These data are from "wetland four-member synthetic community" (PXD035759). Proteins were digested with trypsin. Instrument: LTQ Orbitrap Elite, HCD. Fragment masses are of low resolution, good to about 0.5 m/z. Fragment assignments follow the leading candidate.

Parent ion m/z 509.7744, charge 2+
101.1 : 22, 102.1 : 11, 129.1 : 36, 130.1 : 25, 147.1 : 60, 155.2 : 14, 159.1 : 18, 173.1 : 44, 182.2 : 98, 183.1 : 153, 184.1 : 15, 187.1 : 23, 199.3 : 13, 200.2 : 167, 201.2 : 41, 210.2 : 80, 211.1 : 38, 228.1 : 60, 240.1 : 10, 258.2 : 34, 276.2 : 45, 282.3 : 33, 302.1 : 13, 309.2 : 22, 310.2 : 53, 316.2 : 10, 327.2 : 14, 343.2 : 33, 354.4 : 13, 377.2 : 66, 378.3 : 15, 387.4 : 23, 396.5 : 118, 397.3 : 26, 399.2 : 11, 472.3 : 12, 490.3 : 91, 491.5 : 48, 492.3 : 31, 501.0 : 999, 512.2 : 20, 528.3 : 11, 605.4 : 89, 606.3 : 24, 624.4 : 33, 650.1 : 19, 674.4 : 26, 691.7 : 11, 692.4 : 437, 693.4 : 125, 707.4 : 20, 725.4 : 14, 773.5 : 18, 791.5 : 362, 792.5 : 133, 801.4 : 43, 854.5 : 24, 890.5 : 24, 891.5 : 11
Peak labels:
101.1 a_1
129.1 y_1-H2O
147.1 y_1
200.2 a_2
210.2 b_2-H2O
228.1 b_2
258.2 y_2-H2O
276.2 y_2
309.2 b_3-H2O
310.2 b_3-NH3
377.2 y_3
378.3 y_3 isotope
396.5 y_7++
490.3 y_4
501.0 prec-H2O++
512.2 b_5-NH3
605.4 y_5
606.3 y_5 isotope
624.4 b_6-H2O
674.4 y_6-H2O
692.4 y_6
693.4 y_6 isotope
791.5 y_7
792.5 y_7 isotope
854.5 b_8-H2O
890.5 y_8
891.5 y_8 isotope
Leading candidate: QVVSDLTEK
Est. probability: 99%
Mods: none
Monoisotopic mass: 1017.5342 Da
Error: +0.0 ppm
Matched intensity: 78%
Observed mass: 1017.534 Da